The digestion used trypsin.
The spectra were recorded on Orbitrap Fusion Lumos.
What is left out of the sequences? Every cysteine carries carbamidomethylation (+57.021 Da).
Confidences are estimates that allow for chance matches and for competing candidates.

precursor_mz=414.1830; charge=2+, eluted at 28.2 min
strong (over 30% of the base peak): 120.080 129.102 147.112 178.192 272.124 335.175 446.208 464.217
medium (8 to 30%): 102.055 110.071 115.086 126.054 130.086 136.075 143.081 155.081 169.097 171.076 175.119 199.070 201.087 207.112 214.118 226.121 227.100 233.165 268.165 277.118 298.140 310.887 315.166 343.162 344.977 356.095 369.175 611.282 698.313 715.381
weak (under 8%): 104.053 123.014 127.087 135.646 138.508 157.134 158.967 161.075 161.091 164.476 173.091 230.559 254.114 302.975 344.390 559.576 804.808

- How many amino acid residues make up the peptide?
  Residues: 7.

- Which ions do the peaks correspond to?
  102.06 [a1+], 104.05 [immonium M], 120.08 [immonium F], 129.10 [y1-H2O+], 130.09 [y1-NH3+], 147.11 [y1+], 199.07 [b2-H2O+], 335.18 [y3+], 446.21 [y4-H2O+], 464.22 [y4+], 611.28 [y5+], 698.31 [y6+]

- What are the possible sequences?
    ESFEGMK, 0.99

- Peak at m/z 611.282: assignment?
  The annotation at m/z 611.282 is y5+, which stands for the last 5 residues (FEGMK), charge 1+.

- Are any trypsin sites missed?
  No, none.

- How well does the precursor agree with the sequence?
  Using the theoretical m/z of 414.1838, one obtains an error of -2.0 ppm.

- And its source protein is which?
  Transmembrane protein 87A (TMEM87A, Q8NBN3), residues 490 to 496.